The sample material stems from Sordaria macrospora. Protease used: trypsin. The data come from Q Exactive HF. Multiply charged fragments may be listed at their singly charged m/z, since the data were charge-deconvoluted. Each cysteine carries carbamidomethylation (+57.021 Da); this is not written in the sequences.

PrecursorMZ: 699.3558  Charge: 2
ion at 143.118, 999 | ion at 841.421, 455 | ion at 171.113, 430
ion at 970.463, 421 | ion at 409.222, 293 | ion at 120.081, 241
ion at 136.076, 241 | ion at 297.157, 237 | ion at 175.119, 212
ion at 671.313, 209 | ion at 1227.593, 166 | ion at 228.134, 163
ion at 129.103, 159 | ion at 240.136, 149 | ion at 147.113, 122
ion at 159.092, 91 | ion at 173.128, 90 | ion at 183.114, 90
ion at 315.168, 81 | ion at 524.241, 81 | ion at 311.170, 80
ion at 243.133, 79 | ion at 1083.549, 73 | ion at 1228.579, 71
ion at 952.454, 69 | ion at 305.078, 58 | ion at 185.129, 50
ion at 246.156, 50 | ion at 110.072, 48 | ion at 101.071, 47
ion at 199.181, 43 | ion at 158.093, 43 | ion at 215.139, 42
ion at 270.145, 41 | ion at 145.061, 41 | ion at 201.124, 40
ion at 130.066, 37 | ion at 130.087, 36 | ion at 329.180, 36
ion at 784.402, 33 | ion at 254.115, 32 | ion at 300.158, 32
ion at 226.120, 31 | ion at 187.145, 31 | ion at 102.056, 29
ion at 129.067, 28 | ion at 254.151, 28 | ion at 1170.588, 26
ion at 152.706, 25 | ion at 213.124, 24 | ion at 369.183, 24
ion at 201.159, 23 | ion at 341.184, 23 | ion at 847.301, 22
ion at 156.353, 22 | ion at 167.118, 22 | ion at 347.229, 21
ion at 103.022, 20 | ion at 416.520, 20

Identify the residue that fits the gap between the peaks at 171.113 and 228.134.
The match is glycine (G): gap 57.021, residue mass 57.021.

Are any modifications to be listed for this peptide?
No modifications to list.

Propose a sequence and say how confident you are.
AVGSIEGLFDYAR
ID confidence: 0.99

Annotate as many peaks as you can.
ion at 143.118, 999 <a2> | ion at 841.421, 455 <y7> | ion at 171.113, 430 <b2>
ion at 970.463, 421 <y8> | ion at 409.222, 293 <y3> | ion at 120.081, 241 <immonium F>
ion at 136.076, 241 <immonium Y> | ion at 297.157, 237 <b4-H2O> | ion at 175.119, 212 <y1>
ion at 671.313, 209 <y5> | ion at 1227.593, 166 <y11> | ion at 228.134, 163 <b3>
ion at 129.103, 159 <?> | ion at 240.136, 149 <?> | ion at 147.113, 122 <?>
ion at 159.092, 91 <?> | ion at 173.128, 90 <int SI-CO> | ion at 183.114, 90 <int SI-H2O>
ion at 315.168, 81 <b4> | ion at 524.241, 81 <y4> | ion at 311.170, 80 <?>
ion at 243.133, 79 <int IE> | ion at 1083.549, 73 <y9> | ion at 1228.579, 71 <?>
ion at 952.454, 69 <y8-H2O> | ion at 305.078, 58 <?> | ion at 185.129, 50 <?>
ion at 246.156, 50 <y2> | ion at 110.072, 48 <?> | ion at 101.071, 47 <?>
ion at 199.181, 43 <?> | ion at 158.093, 43 <y1-NH3> | ion at 215.139, 42 <int IE-CO>
ion at 270.145, 41 <?> | ion at 145.061, 41 <int GS> | ion at 201.124, 40 <int SI>
ion at 130.066, 37 <?> | ion at 130.087, 36 <?> | ion at 329.180, 36 <?>
ion at 784.402, 33 <y6> | ion at 254.115, 32 <?> | ion at 300.158, 32 <int IEG>
ion at 226.120, 31 <?> | ion at 187.145, 31 <?> | ion at 102.056, 29 <immonium E>
ion at 129.067, 28 <?> | ion at 254.151, 28 <?> | ion at 1170.588, 26 <y10>
ion at 152.706, 25 <?> | ion at 213.124, 24 <?> | ion at 369.183, 24 <?>
ion at 201.159, 23 <?> | ion at 341.184, 23 <?> | ion at 847.301, 22 <?>
ion at 156.353, 22 <?> | ion at 167.118, 22 <?> | ion at 347.229, 21 <?>
ion at 103.022, 20 <?> | ion at 416.520, 20 <?>

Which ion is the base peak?
m/z 143.118: a2, the first 2 residues (AV), charge 1+, minus CO.

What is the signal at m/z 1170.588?
That's y10 at m/z 1170.588, in other words the last 10 residues (SIEGLFDYAR), charge 1+.